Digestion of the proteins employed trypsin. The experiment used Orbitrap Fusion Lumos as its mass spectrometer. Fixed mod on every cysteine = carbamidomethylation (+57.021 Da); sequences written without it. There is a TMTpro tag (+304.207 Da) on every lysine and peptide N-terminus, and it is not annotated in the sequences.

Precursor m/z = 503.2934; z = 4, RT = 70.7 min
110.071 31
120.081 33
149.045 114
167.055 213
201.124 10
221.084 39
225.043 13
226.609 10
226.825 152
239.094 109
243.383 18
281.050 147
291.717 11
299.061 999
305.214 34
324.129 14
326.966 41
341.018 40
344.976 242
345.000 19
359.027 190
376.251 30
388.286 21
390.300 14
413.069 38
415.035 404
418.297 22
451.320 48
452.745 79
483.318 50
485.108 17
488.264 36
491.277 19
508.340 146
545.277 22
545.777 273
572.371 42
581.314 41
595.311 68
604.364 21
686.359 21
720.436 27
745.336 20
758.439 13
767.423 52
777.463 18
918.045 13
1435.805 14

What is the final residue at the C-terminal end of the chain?
K = lysine.

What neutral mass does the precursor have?
With 1.00728 as the proton mass, (m/z − 1.00728) × 4 = 2009.144 Da.

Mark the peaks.
451.320	y1 +K
508.340	y2 +G
418.297	b1 +L
767.423	b4 +GYE
452.745	b5++ +H
488.264	b6++ +A
545.777	b7++ +D
595.311	b8++ +V
686.359	b10-H2O++
390.300	a1
110.071	imm H
305.214	intact tag

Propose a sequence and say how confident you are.
LGYEHADVLSLGK
Confidence in the match: confident

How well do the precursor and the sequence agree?
Theoretical m/z = 503.2933, thus error = +0.1 ppm.

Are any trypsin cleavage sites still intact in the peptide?
Zero missed sites.